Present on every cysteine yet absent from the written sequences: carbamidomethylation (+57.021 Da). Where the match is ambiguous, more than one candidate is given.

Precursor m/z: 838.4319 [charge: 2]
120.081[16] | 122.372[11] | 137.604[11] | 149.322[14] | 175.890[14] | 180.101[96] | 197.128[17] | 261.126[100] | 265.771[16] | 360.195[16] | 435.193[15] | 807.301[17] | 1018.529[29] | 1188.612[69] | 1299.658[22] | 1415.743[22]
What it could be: {"LM(+15.99)VQAVDNDLTEALK": "uncertain, 60%", "other": "uncertain, 40%"}
Interpreted peaks: 197.128 b2-CH4SO; 261.126 b2; 360.195 b3; 1188.612 y11; 1299.658 y12-NH3; 1415.743 y13

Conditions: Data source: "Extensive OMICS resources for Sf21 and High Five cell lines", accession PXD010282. Species in the dataset: Spodoptera frugiperda and Trichoplusia ni. Recorded for this sample: strain: High Five; material: cells; extract: tryptic peptides, high pH reversed-phase prefractionated; method: MaxQuant Andromeda peak list, HCD FTMS. Protease used: trypsin. Peaks come from MaxQuant's processed lists, in which most multiply charged fragments are given as 1+.